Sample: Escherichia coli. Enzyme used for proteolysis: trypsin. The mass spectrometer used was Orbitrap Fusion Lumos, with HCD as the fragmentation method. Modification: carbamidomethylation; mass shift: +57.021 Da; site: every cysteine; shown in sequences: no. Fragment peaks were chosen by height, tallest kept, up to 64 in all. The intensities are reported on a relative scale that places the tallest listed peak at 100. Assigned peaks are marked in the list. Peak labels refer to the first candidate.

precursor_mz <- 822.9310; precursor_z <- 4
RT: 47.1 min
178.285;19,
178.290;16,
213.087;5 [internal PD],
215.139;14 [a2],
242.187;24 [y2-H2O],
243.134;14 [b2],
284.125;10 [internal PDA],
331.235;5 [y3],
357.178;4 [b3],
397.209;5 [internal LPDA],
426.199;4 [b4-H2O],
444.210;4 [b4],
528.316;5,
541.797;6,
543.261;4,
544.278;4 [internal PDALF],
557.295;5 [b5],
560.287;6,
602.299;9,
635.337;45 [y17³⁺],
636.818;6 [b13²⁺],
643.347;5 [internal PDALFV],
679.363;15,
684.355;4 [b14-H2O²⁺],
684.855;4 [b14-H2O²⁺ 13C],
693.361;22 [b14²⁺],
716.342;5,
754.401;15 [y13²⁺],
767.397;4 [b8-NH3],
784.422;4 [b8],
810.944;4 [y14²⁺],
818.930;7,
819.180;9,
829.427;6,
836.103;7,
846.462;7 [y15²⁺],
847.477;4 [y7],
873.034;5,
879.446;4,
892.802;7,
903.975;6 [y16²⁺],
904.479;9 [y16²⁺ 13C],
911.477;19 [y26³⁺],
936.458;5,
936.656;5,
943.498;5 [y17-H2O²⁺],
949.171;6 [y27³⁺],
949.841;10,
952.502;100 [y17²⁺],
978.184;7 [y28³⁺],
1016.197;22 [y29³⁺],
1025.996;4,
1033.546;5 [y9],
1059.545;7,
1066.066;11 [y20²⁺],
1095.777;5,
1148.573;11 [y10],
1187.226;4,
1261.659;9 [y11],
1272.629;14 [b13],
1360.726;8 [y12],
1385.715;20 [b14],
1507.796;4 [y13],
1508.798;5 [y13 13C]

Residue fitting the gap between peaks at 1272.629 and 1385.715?
It works out to 113.086, which fits leucine or isoleucine (L/I) (residue mass 113.084).

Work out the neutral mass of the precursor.
Evaluating 4 × (m/z − 1.00728) gives 3287.695 Da.

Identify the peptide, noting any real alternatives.
- LENSLGGIKDMGGLPDALFVIDADHEHIAIK - near certain, 99%

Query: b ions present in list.
b2, b3, b4, b5, b8, b13 and b14.

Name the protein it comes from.
Small ribosomal subunit protein uS2 (rpsB, P0A7V2), residues 144 to 174.

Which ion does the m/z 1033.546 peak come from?
For m/z 1033.546, the assignment is y9: the last 9 residues (ADHEHIAIK), charge 1+.

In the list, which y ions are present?
y3, y7, y9, y10, y11, y12, y13, y14, y15, y16, y17, y20, y26, y27, y28 and y29.